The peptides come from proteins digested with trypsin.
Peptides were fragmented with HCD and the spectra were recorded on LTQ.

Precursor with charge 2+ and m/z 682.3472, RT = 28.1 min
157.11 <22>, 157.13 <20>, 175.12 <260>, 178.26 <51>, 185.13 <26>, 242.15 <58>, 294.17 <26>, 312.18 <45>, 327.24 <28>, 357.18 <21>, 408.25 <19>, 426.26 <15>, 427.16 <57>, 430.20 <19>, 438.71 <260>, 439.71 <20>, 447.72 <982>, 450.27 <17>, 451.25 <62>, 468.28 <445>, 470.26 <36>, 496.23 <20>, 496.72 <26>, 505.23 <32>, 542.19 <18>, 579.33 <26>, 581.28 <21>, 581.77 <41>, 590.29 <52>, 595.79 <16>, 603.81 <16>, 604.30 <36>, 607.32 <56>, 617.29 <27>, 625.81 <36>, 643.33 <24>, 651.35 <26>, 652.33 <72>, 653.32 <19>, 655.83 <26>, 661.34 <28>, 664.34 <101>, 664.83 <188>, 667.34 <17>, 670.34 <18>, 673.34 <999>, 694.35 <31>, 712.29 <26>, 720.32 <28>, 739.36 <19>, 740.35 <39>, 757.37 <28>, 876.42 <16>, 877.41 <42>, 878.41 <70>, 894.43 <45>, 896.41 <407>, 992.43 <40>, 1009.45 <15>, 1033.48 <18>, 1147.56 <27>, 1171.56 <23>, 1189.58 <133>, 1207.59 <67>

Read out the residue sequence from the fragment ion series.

Taking the precursor at m/z 682.3472 with its charge of 2+, we get a neutral mass of 1362.680 Da.

From the C-terminus, the y series, with water plus one proton (19.018) as its origin:
y1 175.12: +156.10 = R
y3 468.28: +293.16 = maybe H + R; order not shown
y5 670.34: +202.06 = maybe A + M, or D + S; order not shown
y6 757.37: +87.03 = S
y7 894.43: +137.06 = H
y8 1009.45: +115.02 = D
From the last y ion to the intact peptide (MH+): 354.24 = a gap, left open

b-ion series, N-terminus onward, starting at 1.007 (a proton):
b2 185.13: +184.12 = maybe A + L/I; order not shown
b3 242.15: +57.02 = G
b5 470.26: +228.11 = maybe D + L/I, or E + V, or M + P; order not shown
b6 607.32: +137.06 = H
b7 694.35: +87.03 = S
b9 896.41: +202.06 = maybe A + M, or D + S; order not shown
b10 1033.48: +137.07 = H
b11 1189.58: +156.10 = R
Difference between MH+ less water and the last b ion: 156.10 = R

Joining the ladders at b 242.15 and y 1009.45: 113.09 = L/I

So far the sequence reads <gap 184.12>GLDHS<gap 202.06>HRR, with masses in place of the unread parts. Each L may be isoleucine.

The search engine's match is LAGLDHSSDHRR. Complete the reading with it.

184.12: LA, 184.121 by calculation
202.06: SD, 202.059 by calculation
Whole peptide: calculated 1362.675 Da, measured 1362.680.

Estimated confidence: 0.99
Marked peaks:
* 175.12 = y1
* 468.28 = y3
* 670.34 = y5
* 757.37 = y6
* 894.43 = y7
* 447.72 = y7^2
* 1009.45 = y8
* 505.23 = y8^2
* 590.29 = y10^2
* 625.81 = y11^2
* 185.13 = b2
* 242.15 = b3
* 470.26 = b5
* 607.32 = b6
* 694.35 = b7
* 896.41 = b9
* 1033.48 = b10
* 1189.58 = b11
* 157.11 = y1-H2O
* 450.27 = y3-H2O
* 451.25 = y3-NH3
* 652.33 = y5-H2O
* 653.32 = y5-NH3
* 739.36 = y6-H2O
* 740.35 = y6-NH3
* 876.42 = y7-H2O
* 877.41 = y7-NH3
* 438.71 = y7-H2O^2
* 992.43 = y8-NH3
* 496.23 = y8-H2O^2
* 496.72 = y8-NH3^2
* 581.28 = y10-H2O^2
* 581.77 = y10-NH3^2
* 617.29 = y11-NH3^2
* 878.41 = b9-H2O
* 439.71 = b9-H2O^2
* 1171.56 = b11-H2O
* 157.13 = a2
* 579.33 = a6
* 673.34 = parent-H2O^2
* 294.17 = internal HR
* 357.18 = internal AGLD
* 427.16 = internal DHSS